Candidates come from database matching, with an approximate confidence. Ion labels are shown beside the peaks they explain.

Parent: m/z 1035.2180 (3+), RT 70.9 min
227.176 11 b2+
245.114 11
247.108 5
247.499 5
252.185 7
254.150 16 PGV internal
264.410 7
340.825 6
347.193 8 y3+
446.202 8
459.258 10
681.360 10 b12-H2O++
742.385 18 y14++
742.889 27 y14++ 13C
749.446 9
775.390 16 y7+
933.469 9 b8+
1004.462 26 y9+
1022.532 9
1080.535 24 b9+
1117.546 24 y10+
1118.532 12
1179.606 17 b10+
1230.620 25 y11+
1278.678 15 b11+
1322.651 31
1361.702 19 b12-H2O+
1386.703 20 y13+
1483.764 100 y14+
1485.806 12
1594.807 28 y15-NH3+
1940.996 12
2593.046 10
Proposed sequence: ILGYDKENFVVTIQPGVLLNDLAEDAEK (90%)
Modifications: none; Molecular formula: C140H223N33O46; Calculated mass: 3102.6125 Da; Error: +6.3 ppm; Cleavages seen: 12 of 27; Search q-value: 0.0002; From protein: Glycolate oxidase, subunit GlcD (ANACAC_01345, B0MCQ3); Residues: 104-131; Organism: Anaerostipes caccae; Observed mass: 3102.632 Da; Order taken from the database: G3-N8, T12-Q14, G16-V17, N20-D21, L22-D25, A26-K28

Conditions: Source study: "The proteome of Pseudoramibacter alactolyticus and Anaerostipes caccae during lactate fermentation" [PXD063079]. Species listed for the study: Anaerostipes caccae and Pseudoramibacter alactolyticus. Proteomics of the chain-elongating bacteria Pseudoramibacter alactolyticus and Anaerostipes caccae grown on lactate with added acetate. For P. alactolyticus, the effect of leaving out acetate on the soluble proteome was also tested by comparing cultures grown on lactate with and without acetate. The digesting enzyme was trypsin. The measurements used Q Exactive as the mass spectrometer and HCD for fragmentation.